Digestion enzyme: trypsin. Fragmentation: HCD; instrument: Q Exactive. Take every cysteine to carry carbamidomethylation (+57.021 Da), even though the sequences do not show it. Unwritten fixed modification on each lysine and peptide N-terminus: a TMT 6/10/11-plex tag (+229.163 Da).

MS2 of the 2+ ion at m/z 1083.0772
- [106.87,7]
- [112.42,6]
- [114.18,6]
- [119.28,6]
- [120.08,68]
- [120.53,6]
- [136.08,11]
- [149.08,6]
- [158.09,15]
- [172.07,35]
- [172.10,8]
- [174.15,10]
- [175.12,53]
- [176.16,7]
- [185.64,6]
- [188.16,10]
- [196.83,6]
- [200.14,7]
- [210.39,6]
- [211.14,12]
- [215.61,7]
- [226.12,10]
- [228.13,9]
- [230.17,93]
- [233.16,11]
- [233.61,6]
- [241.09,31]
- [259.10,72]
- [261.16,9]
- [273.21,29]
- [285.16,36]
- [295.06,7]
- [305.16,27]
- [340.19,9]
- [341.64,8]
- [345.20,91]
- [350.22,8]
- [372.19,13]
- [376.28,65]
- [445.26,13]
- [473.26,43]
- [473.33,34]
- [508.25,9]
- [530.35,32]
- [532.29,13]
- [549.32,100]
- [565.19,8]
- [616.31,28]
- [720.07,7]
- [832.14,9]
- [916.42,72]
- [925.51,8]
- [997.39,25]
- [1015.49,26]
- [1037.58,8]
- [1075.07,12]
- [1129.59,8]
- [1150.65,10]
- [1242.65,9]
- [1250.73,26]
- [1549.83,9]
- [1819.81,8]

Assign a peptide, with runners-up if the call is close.
DQE(me)GQDVLLFIDNIFR, 0.90

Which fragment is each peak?
| m/z | ion |
|---|---|
| 120.08 | F immonium |
| 158.09 | y1-NH3 |
| 175.12 | y1 |
| 200.14 | NI-CO internal |
| 228.13 | NI internal |
| 230.17 | intact tag |
| 233.16 | LF-CO internal |
| 261.16 | LF internal |
| 305.16 | y2-NH3 |
| 345.20 | b1 |
| 445.26 | a2 |
| 473.26 | b2 |
| 532.29 | y4-NH3 |
| 549.32 | y4 |
| 616.31 | b3 |
| 916.42 | b6 |
| 1015.49 | b7 |
| 1037.58 | y8 |
| 1150.65 | y9 |
| 1549.83 | y13 |

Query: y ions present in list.
y1, y4, y8, y9 and y13.

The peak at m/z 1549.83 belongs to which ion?
That's y13 at m/z 1549.83, in other words the last 13 residues (GQDVLLFIDNIFR), charge 1+.